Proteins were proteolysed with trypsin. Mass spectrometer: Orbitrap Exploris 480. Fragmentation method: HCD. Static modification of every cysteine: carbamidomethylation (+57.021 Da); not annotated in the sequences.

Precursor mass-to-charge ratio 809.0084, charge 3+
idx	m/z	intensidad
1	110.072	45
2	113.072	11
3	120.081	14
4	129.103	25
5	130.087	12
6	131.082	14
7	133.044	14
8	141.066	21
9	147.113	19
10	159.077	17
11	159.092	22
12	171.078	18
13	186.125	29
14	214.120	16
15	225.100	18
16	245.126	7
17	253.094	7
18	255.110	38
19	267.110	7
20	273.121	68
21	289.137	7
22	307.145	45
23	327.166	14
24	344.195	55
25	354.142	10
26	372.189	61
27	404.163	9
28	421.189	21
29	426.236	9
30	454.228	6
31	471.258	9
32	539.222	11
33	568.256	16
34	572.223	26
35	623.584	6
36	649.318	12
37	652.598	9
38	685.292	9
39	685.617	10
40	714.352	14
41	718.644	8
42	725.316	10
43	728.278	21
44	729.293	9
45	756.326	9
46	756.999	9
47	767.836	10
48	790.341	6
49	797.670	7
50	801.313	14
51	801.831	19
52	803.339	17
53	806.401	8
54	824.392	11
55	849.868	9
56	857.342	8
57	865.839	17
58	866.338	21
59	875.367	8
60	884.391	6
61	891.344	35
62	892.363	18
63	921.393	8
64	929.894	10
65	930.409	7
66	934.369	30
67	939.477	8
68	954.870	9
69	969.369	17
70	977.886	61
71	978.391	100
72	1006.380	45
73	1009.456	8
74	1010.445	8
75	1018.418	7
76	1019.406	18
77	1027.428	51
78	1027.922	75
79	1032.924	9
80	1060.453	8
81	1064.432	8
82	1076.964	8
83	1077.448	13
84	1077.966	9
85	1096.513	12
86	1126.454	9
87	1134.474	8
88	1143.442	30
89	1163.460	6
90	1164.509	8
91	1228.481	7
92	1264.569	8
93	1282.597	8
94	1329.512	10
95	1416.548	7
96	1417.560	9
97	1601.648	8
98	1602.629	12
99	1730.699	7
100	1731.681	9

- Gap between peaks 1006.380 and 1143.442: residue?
  That is a gap of 137.062, so it matches histidine (H) (residue mass 137.059).

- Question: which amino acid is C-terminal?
  K (lysine).

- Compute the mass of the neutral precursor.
  It is 2424.003 Da, since (m/z − 1.00728) × 3 gives that value.

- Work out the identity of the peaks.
  978.391,y(15) 2+ isotope
1027.922,y(16) 2+ isotope
273.121,b(3)
372.189,b(4)
977.886,y(15) 2+
344.195,a(4)
1027.428,y(16) 2+
307.145,y(2)
1006.380,y(7)
110.072,Imm-H
255.110,b(3)-H2O
891.344,y(6)
1143.442,y(8)
934.369,y(14) 2+
186.125,int. NV-CO
572.223,y(8) 2+
129.103,y(1)-H2O
159.092,Imm-W
728.278,y(5)
866.338,y(13) 2+ isotope
421.189,y(3)
141.066,b(2)-H2O
147.113,y(1)
225.100,int. SH
159.077,b(2)
803.339,p-NH3 3+
865.839,y(13) 2+
969.369,y(15)-NH3 2+
568.256,y(4)
214.120,int. NV
120.081,Imm-F
131.082,a(2)
133.044,Imm-C(cam)
801.313,y(12) 2+
1096.513,b(11)
130.087,y(1)-NH3
824.392,b(8)
1329.512,y(9)
767.836,b(14) 2+
354.142,int. SHE
1417.560,y(10) isotope
404.163,y(3)-NH3
756.326,y(18) 3+
471.258,b(5)
1264.569,b(12)-H2O
1076.964,y(17) 2+
1009.456,b(10)
1601.648,y(12)
1282.597,b(12)
267.110,int. HE
1018.418,y(16)-H2O 2+
253.094,int. HD
1416.548,y(10)
245.126,a(3)
1730.699,y(13)
454.228,b(5)-NH3

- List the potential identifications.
  GTNVVSHEGQSWHDYCFNCK
Chance of being right: 99%